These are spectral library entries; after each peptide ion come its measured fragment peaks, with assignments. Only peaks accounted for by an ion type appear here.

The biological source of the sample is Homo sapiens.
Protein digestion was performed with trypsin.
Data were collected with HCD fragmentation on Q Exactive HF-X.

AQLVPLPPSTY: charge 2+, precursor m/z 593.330
136.08(7.0) = Imm-Y
172.11(1.8) = a2
182.08(8.0) = y1
183.08(8.8) = b2-NH3
183.15(2.9) = int. PL-CO
185.09(2.0) = int. PS
195.11(3.2) = int. PP
200.10(60.3) = b2
211.14(6.2) = int. PL
264.13(1.7) = int. PPS-H2O
265.12(2.4) = y2-H2O
282.14(5.1) = int. PPS
283.13(7.1) = y2
313.19(57.6) = b3
383.19(4.0) = int. PPST
384.26(6.3) = a4
395.23(1.7) = b4-NH3
412.25(8.5) = b4
467.21(8.6) = y4
492.28(1.7) = b5-NH3
509.31(3.0) = b5
546.26(9.7) = y5-H2O
564.27(100.0) = y5
622.39(4.9) = b6
774.40(5.8) = y7
Certainty: confident, 99%